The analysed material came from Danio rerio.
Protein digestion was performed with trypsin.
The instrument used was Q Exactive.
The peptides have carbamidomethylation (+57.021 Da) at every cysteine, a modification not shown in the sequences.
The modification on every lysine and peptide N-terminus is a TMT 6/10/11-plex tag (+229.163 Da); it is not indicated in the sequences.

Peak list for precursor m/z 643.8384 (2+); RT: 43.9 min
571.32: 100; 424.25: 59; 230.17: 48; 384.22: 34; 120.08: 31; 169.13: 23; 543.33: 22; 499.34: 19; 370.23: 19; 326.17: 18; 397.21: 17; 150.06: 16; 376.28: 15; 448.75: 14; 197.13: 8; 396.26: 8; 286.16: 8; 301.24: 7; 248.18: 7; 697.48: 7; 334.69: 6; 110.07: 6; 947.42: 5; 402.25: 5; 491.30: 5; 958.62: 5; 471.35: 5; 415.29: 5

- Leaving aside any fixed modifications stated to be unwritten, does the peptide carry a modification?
  No modification to report.

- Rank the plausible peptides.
  GHFPVEAVAM, 99%

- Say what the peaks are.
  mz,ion
110.07,imm H
120.08,imm F
150.06,y1
169.13,internal-PV-CO
197.13,internal-PV
230.17,cleaved tag
326.17,internal-PVE
384.22,b5(2+)
396.26,a2
397.21,internal-PVEA
424.25,b2
448.75,b6(2+)
543.33,a3
571.32,b3

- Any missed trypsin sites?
  Count: 0.

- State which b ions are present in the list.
  b2, b3, b5 and b6.

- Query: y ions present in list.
  y1.

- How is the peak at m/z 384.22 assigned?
  mz=384.22; ion=b5(2+); description=the first 5 residues (GHFPV), charge 2+